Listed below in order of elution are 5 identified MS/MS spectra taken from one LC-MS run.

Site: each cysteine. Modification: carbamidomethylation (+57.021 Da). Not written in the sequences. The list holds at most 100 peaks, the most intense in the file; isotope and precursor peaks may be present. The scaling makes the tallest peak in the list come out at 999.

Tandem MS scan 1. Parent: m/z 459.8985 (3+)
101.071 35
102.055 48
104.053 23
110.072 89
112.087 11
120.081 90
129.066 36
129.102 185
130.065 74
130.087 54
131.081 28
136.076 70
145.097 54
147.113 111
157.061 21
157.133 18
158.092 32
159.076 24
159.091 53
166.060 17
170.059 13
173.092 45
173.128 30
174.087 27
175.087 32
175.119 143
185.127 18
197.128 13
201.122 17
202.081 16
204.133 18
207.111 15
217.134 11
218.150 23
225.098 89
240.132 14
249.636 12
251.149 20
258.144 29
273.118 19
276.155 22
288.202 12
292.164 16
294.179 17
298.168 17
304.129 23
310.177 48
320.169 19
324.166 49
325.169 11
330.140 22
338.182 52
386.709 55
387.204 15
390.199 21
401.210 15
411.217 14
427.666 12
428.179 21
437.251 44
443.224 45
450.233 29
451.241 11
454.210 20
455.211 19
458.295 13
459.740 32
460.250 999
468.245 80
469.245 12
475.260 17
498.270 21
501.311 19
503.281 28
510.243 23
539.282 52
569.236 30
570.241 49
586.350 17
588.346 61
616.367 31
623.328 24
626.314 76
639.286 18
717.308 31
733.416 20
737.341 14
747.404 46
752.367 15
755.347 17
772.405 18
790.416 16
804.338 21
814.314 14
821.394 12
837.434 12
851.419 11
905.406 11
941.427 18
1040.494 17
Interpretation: ISHVWESAGTYK
Confidence: 99%
Chemical formula: C63H92N16O19
Backbone bonds with an ion: 10 of 11
Source protein: Tyrosine-protein kinase Mer (Mertk, Q60805)
Species: Mus musculus
Measured neutral mass: 1376.674 Da
Residues the ladder does not order: I1-S2
Annotation: y1-H2O at 129.102, y1 at 147.113, Imm-H at 110.072, y4 at 468.245, y6 at 626.314, Imm-Y at 136.076, y1-NH3 at 130.087, Imm-W at 159.091, b3 at 338.182, y5 at 539.282, int. SHV at 324.166, y2 at 310.177, Imm-E at 102.055, b4 at 437.251, a2 at 173.128, y4-H2O at 450.233, b5 at 623.328, int. SHVW at 510.243, b3-H2O at 320.169, y8 at 941.427, y7 at 755.347, y9 at 1040.494, b2 at 201.122, y2-H2O at 292.164, b6 at 752.367, y7-H2O at 737.341, y3 at 411.217, y4 M+1 at 469.245, b7-H2O at 821.394, int. SHV M+1 at 325.169

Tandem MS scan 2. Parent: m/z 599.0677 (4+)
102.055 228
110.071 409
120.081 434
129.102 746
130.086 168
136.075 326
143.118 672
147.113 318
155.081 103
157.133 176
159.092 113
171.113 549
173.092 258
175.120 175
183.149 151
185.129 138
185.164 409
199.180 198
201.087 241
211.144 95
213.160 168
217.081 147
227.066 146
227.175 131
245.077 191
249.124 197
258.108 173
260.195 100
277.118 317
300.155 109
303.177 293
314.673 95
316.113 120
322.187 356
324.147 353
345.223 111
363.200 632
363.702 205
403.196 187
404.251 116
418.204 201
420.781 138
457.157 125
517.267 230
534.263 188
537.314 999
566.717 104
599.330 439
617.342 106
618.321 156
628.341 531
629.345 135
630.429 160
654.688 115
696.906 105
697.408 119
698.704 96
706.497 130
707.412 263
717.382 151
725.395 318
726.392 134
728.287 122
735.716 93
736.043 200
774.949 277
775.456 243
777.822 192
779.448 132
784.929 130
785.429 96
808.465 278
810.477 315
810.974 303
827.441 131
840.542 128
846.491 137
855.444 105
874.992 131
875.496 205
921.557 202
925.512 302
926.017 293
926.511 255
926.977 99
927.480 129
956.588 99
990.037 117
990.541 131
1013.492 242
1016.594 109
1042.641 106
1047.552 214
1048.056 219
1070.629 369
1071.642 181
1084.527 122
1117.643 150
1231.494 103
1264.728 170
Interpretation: VAEDETEAGVKFTGLSKEELLK
Confidence: 99%
Chemical formula: C105H173N25O38
Backbone bonds with an ion: 14 of 21
Source protein: Amino acid transporter heavy chain SLC3A2 (Slc3a2, P10852)
Species: Mus musculus
Measured neutral mass: 2392.242 Da
Residues the ladder does not order: V1-A2, G9-V10, G14-L15, S16-L20
Annotation: y1-H2O at 129.102, a2 at 143.118, b2 at 171.113, Imm-F at 120.081, y1 at 147.113, y15 2+ at 810.477, y15 2+ M+1 at 810.974, y17 2+ at 925.512, y17 2+ M+1 at 926.017, y14 2+ at 774.949, y17 2+ M+2 at 926.511, y14 2+ M+1 at 775.456, Imm-E at 102.055, y19 2+ M+1 at 1048.056, y19 2+ at 1047.552, y16 2+ M+1 at 875.496, int. EAG at 258.108, y11 at 1264.728, y1-NH3 at 130.086, y10 at 1117.643, y7 at 846.491, y16 2+ at 874.992, y18 2+ M+1 at 990.541, int. AED at 316.113, y12 2+ M+1 at 697.408, y18 2+ at 990.037, b3 at 300.155, y9 at 1016.594, y17 3+ at 617.342, y12 2+ at 696.906, y2 at 260.195, y19 3+ at 698.704

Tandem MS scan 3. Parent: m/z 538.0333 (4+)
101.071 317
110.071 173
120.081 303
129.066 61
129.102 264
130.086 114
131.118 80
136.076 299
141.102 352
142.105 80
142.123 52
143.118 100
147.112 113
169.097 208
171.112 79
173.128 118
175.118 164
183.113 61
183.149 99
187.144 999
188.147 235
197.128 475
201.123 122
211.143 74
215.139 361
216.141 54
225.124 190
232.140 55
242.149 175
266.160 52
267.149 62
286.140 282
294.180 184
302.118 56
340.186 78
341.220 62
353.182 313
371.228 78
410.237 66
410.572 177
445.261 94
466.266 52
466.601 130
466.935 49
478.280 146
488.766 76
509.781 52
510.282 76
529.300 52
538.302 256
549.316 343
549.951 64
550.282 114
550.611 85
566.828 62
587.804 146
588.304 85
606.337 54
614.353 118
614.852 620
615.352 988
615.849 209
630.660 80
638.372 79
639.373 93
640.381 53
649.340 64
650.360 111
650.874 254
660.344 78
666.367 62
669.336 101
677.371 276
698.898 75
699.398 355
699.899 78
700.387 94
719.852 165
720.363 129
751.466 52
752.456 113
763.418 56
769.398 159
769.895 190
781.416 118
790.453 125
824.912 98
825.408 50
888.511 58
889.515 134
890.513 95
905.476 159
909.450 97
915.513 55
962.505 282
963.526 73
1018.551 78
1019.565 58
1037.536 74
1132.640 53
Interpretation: ELQLQVTYHKNEMLQFK
Confidence: 99%
Chemical formula: C97H153N25O28S
Backbone bonds with an ion: 9 of 16
Source protein: Sucrase-isomaltase, intestinal (Mgam, A0A571BF69)
Species: Mus musculus
Measured neutral mass: 2148.104 Da
Residues the ladder does not order: E1-Q5, N11-E12, M13-Q15
Annotation: a2 at 215.139, Imm-Q at 101.071, b3-H2O at 353.182, Imm-F at 120.081, Imm-Y at 136.076, y1-H2O at 129.102, y12 2+ M+1 at 769.895, b2-H2O at 225.124, y2 at 294.180, Imm-H at 110.071, y11 2+ at 719.852, y12 2+ at 769.398, y9 2+ at 587.804, y1-NH3 at 130.086, y1 at 147.112, y10 2+ at 669.336, y13-NH3 2+ at 824.912, y7 at 909.450, y9 2+ M+1 at 588.304, y10-H2O 2+ at 660.344, y8 at 1037.536, y5-NH3 at 649.340, int. LQV at 341.220, y5 at 666.367, a2 M+1 at 216.141, b4-H2O at 466.266, y13-NH3 2+ M+1 at 825.408

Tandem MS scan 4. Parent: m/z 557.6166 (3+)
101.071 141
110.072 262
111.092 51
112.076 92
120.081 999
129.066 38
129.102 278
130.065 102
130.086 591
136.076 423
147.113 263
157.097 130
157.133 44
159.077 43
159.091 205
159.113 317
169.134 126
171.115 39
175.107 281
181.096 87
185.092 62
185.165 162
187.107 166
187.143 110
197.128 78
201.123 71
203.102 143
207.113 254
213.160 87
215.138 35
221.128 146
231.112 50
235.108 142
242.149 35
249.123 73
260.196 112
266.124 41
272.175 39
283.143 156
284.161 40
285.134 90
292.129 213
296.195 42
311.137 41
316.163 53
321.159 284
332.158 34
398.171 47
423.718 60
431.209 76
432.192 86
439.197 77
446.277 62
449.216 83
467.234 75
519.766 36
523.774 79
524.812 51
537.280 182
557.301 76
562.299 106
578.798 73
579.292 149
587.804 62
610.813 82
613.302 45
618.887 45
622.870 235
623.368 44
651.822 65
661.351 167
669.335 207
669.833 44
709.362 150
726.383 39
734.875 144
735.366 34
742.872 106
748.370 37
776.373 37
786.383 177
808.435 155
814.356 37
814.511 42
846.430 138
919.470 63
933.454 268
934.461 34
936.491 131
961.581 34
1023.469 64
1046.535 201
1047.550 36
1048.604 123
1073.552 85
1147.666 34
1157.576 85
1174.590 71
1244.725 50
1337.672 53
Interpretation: TTFTFHQFSQWLK
Confidence: 99%
Chemical formula: C81H111N19O20
Backbone bonds with an ion: 8 of 12
Source protein: Lipase maturation factor 2 (Lmf2, Q8C3X8)
Species: Mus musculus
Measured neutral mass: 1669.828 Da
Residues the ladder does not order: F3-T4, F8-Q10
Annotation: Imm-F at 120.081, y1-NH3 at 130.086, a2 at 175.107, y1-H2O at 129.102, y1 at 147.113, Imm-H at 110.072, Imm-W at 159.091, y8 2+ at 537.280, y6 at 808.435, y11 2+ at 734.875, b2 at 203.102, Imm-Q at 101.071, y7 at 936.491, y2 at 260.196, y8 at 1073.552, y9 2+ at 610.813, y7-NH3 at 919.470, b2-H2O at 185.092, y3 at 446.277, b3-H2O at 332.158

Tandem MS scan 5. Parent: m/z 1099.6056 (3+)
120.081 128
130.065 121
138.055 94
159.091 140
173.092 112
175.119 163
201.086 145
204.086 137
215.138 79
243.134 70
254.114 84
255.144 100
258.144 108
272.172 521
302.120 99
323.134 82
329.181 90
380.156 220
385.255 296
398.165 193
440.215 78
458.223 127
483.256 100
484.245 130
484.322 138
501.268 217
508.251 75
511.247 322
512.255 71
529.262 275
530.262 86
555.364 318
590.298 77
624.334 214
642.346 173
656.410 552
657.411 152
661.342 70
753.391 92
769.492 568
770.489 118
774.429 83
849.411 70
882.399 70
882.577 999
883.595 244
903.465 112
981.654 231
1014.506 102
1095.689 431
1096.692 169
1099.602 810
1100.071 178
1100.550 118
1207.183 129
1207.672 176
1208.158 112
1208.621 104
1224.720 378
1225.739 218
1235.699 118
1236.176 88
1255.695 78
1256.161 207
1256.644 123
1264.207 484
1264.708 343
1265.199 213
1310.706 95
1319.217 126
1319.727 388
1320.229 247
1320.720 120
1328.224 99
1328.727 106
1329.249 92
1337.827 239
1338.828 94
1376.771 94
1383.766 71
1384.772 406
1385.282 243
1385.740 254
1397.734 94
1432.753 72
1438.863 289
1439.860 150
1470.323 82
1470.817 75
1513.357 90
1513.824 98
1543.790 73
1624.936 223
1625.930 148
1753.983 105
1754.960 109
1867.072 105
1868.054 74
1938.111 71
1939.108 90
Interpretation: EAASGLLQGGPALGHALEWTLENVLLTAVLPR
Confidence: 99%
Chemical formula: C149H242N40O44
Backbone bonds with an ion: 24 of 31
Source protein: Collagen alpha-4(VI) chain (Col6a4, A2AX52)
Species: Mus musculus
Measured neutral mass: 3295.795 Da
Residues the ladder does not order: E1-A2, S4-L6, P11-H15
Annotation: y8 at 882.577, parent 3+ at 1099.602, y7 at 769.492, y6 at 656.410, y2 at 272.172, y24 2+ at 1264.207, y10 at 1095.689, y26 2+ at 1384.772, y25-NH3 2+ at 1319.727, y11 at 1224.720, y24 2+ M+1 at 1264.708, b6-H2O at 511.247, y5 at 555.364, y3 at 385.255, y13 at 1438.863, b6 at 529.262, y25-NH3 2+ M+1 at 1320.229, y26 2+ M+1 at 1385.282, y12 at 1337.827, y9 at 981.654, y14 at 1624.936, a6 at 501.268, b7-H2O at 624.334, y24 2+ M+2 at 1265.199, b25-NH3 2+ at 1256.161, b5-H2O at 398.165, b7 at 642.346, y10 M+1 at 1096.692, y1 at 175.119, y6 M+1 at 657.411, y13 M+1 at 1439.860, y14 M+1 at 1625.930, b2 at 201.086, Imm-W at 159.091, y4 at 484.322, y22 2+ at 1207.183, int. TLEN at 458.223, y25-H2O 2+ at 1319.217, y25-NH3 2+ M+2 at 1320.720, y7 M+1 at 770.489, y23 2+ at 1235.699, a2 at 173.092, int. SGL at 258.144, y25 2+ M+1 at 1328.727, y16 at 1867.072, y15 at 1753.983, y2-NH3 at 255.144, y25 2+ at 1328.224, y12 M+1 at 1338.828, y29 2+ at 1513.357, y17 M+1 at 1939.108, int. ASGL at 329.181, int. LEWT at 530.262, b3-H2O at 254.114, int. TL at 215.138, y24-NH3 2+ at 1255.695, y17 at 1938.111, b6-H2O M+1 at 512.255, int. LE at 243.134

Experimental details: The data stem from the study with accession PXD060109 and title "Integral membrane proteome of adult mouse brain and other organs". The specimen is from Mus musculus. The enzyme used for digestion was trypsin.